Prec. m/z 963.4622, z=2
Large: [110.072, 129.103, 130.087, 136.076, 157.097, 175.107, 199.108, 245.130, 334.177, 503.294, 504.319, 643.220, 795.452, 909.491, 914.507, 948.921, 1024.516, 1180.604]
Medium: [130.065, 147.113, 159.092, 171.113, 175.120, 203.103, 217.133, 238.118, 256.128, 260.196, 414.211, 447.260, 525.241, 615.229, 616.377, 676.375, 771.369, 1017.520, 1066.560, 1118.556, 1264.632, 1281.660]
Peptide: DQC(cam)IQTGVDNPGHPFIK - secure
Elemental formula: C83H128N24O27S; Monoisotopic mass: 1924.9101 Da; Bonds covered: 8 of 16; Order not fixed by the main ion series: D1-Q5, G7-V8, P11-H13, P14-F15
Marked peaks:
504.319 → y4
795.452 → y7
130.087 → y1-NH3
110.072 → imm. H
1180.604 → y11
1024.516 → y9
129.103 → y1-H2O
909.491 → y8
147.113 → y1
1264.632 → y12-NH3
260.196 → y2
1281.660 → y12

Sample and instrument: Sample origin: Homo sapiens. Which fragmentation method? HCD.